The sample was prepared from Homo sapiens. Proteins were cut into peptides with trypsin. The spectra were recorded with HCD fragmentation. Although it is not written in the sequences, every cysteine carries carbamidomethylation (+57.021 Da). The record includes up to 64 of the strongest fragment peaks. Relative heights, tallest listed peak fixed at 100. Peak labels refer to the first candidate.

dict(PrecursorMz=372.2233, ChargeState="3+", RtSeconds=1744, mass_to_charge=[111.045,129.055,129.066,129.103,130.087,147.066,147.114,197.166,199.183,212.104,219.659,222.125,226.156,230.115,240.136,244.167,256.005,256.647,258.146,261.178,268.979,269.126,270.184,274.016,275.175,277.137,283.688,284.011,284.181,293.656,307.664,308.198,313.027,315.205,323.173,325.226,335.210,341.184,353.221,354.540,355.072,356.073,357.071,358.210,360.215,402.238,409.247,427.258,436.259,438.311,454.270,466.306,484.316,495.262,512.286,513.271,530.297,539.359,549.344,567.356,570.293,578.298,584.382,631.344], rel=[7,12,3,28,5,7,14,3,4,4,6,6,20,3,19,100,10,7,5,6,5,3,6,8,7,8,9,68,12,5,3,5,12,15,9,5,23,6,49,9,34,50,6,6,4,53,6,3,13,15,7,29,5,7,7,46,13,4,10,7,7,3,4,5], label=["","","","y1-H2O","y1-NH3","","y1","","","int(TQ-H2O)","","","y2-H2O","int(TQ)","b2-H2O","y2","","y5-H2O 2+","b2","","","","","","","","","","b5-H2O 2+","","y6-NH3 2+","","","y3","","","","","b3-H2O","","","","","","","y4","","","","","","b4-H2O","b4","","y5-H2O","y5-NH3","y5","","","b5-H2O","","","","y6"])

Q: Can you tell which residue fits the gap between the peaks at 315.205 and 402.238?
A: The gap amounts to 87.033; the matching residue is serine (S) at residue mass 87.032.

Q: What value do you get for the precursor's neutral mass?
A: Neutral mass: 1113.648 Da; formula: (m/z − 1.00728) × 3.

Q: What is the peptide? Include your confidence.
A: EKLLTQSAPK [near certain]

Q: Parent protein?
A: Zinc finger and SCAN domain-containing protein 29 (ZSCAN29, Q8IWY8), residues 843 to 852.

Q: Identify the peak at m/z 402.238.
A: Identity of m/z 402.238: y4 - the last 4 residues (SAPK), charge 1+.

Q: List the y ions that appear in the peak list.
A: y1, y2, y3, y4, y5 and y6.

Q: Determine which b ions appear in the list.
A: b2 and b4.